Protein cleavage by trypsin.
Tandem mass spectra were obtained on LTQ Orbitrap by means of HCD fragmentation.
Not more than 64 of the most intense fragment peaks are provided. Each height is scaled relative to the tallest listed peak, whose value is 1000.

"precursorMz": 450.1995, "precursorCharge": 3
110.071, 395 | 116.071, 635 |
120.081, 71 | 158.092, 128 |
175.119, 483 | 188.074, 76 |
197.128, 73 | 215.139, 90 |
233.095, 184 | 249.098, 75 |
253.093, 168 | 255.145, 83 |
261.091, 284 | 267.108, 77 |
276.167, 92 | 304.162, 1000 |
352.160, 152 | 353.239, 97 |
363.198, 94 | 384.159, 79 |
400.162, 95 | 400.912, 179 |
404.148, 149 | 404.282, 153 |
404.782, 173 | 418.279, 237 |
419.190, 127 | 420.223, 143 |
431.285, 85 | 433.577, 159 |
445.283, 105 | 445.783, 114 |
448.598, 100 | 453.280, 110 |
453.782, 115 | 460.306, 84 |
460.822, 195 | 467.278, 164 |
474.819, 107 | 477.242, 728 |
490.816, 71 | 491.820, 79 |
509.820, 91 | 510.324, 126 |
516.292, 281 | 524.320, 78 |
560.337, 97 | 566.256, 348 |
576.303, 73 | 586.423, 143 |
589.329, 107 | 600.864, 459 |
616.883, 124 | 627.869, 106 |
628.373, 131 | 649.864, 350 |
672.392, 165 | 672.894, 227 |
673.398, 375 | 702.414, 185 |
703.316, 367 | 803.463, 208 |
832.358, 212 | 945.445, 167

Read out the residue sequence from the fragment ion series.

A precursor at m/z 450.1995 with charge 3+ means a neutral mass of 1347.577 Da.

From a start of water plus a proton (19.018), the y ions read from the C-terminal end:
y1 175.119: +156.101 = R
y2 304.162: +129.043 = E
y3 419.190: +115.028 = D
y4 566.256: +147.066 = F
y5 703.316: +137.060 = H
y6 832.358: +129.042 = E
y7 945.445: +113.087 = L/I
Between the last y ion and the whole peptide (MH+): 403.14 = an unread stretch

Combined: [403.14 Da]LEHFDER. These steps give only the mass of each gap. L = Leu or Ile.

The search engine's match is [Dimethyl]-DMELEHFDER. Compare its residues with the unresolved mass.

- [Dimethyl]-DME: calculated 403.141, observed 403.14
Its calculated mass is 1347.577 Da, and the precursor gives 1347.577.

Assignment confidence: 0.90
Fragment annotation:
304.162	y2
116.071	a1
175.119	y1
110.071	imm(H)
703.316	y5
566.256	y4
832.358	y6
945.445	y7
352.160	y5++
404.148	b3
158.092	y1-NH3
419.190	y3
400.162	internal HFD
120.081	imm(F)